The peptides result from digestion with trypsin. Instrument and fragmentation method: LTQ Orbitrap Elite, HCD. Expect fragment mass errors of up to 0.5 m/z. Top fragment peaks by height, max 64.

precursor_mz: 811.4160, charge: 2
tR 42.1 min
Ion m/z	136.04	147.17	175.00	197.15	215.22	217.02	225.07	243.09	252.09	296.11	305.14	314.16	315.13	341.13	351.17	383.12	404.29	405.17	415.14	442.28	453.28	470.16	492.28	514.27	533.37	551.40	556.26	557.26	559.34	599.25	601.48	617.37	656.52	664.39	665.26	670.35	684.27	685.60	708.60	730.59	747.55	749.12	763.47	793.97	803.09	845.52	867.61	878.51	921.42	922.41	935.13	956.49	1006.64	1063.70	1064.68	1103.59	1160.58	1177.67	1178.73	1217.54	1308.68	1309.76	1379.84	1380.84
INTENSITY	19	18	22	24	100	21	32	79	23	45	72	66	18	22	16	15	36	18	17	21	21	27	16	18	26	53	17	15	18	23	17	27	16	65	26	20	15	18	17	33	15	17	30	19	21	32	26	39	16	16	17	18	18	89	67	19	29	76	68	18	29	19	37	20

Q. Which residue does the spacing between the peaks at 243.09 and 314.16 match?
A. Difference 71.07, in line with alanine (A) (residue mass 71.04).

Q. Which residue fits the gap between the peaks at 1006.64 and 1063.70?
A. The difference is 57.06, which corresponds to glycine (G), residue mass 57.02.

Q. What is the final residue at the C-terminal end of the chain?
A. That is lysine (K).

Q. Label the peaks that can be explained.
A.
y1: 147.17
a2: 215.22
b2-18: 225.07
b2: 243.09
b3-18: 296.11
y3: 305.14
b3: 314.16
y4: 404.29
y5-18: 533.37
y5: 551.40
b5: 559.34
b6-17: 599.25
y6: 664.39
y6 13C: 665.26
y7: 763.47
y8: 878.51
y9: 1006.64
y10: 1063.70
y10 13C: 1064.68
y11-17: 1160.58
y11: 1177.67
y11 13C: 1178.73
y12: 1308.68
y12 13C: 1309.76
y13: 1379.84
y13 13C: 1380.84

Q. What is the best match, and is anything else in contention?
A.
* EIAMNGQDVLFVGTK (99%)

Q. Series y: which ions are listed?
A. y1, y3, y4, y5, y6, y7, y8, y9, y10, y11, y12 and y13.

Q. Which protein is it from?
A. Small ribosomal subunit protein uS2 (rpsB, B8I6D2, Ruminiclostridium cellulolyticum), residues 59 to 73.

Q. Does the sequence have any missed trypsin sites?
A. None present.